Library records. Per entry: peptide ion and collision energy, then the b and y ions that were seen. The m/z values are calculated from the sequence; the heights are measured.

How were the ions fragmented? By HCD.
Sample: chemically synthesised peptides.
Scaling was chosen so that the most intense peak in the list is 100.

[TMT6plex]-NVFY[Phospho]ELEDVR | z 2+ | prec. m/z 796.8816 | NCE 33
175.119 14 y1
274.187 100 y2
344.213 12 b1
389.214 7 y3
443.282 11 b2
518.257 2 y4
590.350 7 b3
631.341 3 y5
760.384 2 y6
833.380 4 b4
962.422 10 b5
1003.413 2 y7
1075.506 4 b6
1150.482 5 y8
1204.549 6 b7
1249.550 2 y9
1319.576 31 b8
1418.644 3 b9

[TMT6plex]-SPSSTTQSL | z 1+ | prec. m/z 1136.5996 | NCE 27
317.202 47 b1
347.193 2 y3
414.255 2 b2
448.240 2 y4
501.287 21 b3
588.319 23 b4
689.367 35 b5
790.414 41 b6
820.405 100 y8
918.473 69 b7
1005.505 48 b8

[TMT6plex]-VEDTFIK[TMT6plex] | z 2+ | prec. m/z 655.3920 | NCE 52
329.239 66 b1
376.276 55 y1
458.281 32 b2
489.360 15 y2
573.308 100 b3
636.428 3 y3
674.356 18 b4
737.476 2 y4
821.424 3 b5

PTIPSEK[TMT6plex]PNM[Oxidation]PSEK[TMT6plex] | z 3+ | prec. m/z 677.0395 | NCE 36
199.108 89 b2
312.192 9 b3
345.205 11 y4(2+)
376.276 26 y1
418.723 2 y5(2+)
491.792 2 b7(2+)
505.318 11 y2
524.271 9 y7(2+)
592.350 15 y3
689.403 89 y4
702.900 11 y8(2+)
767.421 4 y9(2+)
810.937 11 y10(2+)
836.439 9 y5
859.463 100 y11(2+)
916.005 4 y12(2+)
950.481 2 y6
966.529 9 y13(2+)
982.577 6 b7
1047.534 19 y7

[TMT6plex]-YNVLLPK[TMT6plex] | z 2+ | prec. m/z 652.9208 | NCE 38
376.276 12 y1
393.234 17 b1
473.328 100 y2
507.276 27 b2
586.413 19 y3
606.345 32 b3
699.497 12 y4
719.429 45 b4
798.565 4 y5
832.513 34 b5
912.608 6 y6

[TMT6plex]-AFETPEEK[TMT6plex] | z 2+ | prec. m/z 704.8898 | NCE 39
301.207 56 b1
366.210 3 y4(2+)
376.276 44 y1
448.276 27 b2
505.318 25 y2
577.318 68 b3
634.361 22 y3
678.366 50 b4
731.414 100 y4
832.461 22 y5
904.461 8 b6
961.504 12 y6
1033.504 7 b7
1108.572 16 y7

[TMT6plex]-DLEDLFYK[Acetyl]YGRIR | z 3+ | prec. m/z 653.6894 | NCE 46
175.119 47 y1
251.166 1 y4(2+)
288.203 11 y2
332.698 2 y5(2+)
345.197 49 b1
417.751 3 y6(2+)
444.304 1 y3
458.281 24 b2
499.283 3 y7(2+)
501.326 3 y4
572.817 1 y8(2+)
587.324 21 b3
629.359 4 y9(2+)
664.389 4 y5
702.351 100 b4
815.435 16 b5
834.494 2 y6
962.503 4 b6
997.558 2 y7
1144.626 1 y8

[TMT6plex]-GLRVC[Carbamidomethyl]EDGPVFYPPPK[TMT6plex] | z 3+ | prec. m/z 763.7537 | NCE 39
237.168 12 y2(2+)
278.692 2 b3(2+)
285.694 50 y3(2+)
287.192 2 b1
334.221 21 y4(2+)
376.276 76 y1
400.276 2 b2
408.242 2 b5(2+)
472.763 4 b6(2+)
473.328 100 y2
530.276 78 b7(2+)
556.377 3 b3
558.787 29 b8(2+)
570.381 99 y3
607.313 60 b9(2+)
656.848 61 b10(2+)
667.434 67 y4
730.382 29 b11(2+)
811.914 4 b12(2+)
830.497 3 y5
944.518 2 b6
1059.545 19 b7
1116.567 8 b8
1312.688 5 b10
1459.756 2 b11

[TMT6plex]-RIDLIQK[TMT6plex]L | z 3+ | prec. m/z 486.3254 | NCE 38
132.102 2 y1
193.639 4 b1(2+)
307.695 100 b3(2+)
364.237 11 b4(2+)
386.271 4 b1
420.779 6 b5(2+)
484.808 9 b6(2+)
489.360 20 y2
614.382 10 b3
617.418 23 y3
727.466 5 b4
730.502 8 y4
840.550 4 b5
843.586 12 y5
968.609 3 b6

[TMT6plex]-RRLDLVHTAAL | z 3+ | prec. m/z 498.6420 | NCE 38
132.102 24 y1
203.139 24 y2
271.690 4 b2(2+)
385.745 61 b4(2+)
442.287 27 b5(2+)
491.822 100 b6(2+)
560.351 82 b7(2+)
610.875 13 b8(2+)
646.393 15 b9(2+)
681.912 7 b10(2+)
982.636 1 b6